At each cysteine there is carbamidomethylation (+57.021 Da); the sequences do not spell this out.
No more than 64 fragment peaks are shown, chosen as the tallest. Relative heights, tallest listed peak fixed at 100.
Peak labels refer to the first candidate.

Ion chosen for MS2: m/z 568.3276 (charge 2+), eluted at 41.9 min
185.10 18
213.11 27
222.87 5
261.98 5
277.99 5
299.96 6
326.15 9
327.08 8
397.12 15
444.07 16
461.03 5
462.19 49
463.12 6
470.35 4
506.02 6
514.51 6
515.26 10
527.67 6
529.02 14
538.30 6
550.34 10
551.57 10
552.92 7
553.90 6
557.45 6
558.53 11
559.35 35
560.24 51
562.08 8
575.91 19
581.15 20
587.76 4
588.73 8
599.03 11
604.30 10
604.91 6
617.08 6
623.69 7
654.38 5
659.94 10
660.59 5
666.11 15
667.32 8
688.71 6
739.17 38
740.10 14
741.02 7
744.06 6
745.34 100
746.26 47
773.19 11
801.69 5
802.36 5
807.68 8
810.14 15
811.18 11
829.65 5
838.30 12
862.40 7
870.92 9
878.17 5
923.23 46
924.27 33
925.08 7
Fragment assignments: y2 +SR at 261.98; y4 +TV at 462.19; y5 +N at 575.91; y6 +Y at 739.17; y7 +A at 810.14; y8 +L at 923.23; b2 +LV at 213.11; b3 +L at 326.15; b4 +A at 397.12; b5 +Y at 560.24; y4-H2O at 444.07; a2 at 185.10; p-H2O²⁺ at 559.35; y4+i at 463.12; y6+i at 740.10; y8+i at 924.27
Putative IDs:
1. LVLAYNTVSR: 99%
Calculated mass: 1134.6397 Da
Bond coverage: 6 of 9
Measured neutral mass: 1134.641 Da
Stretches of unproven order: L1-V2, T7-V8, S9-R10

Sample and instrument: Proteins were proteolysed with trypsin. MS/MS fragmentation: CID. The fragment scans are low resolution (about ±0.5 m/z).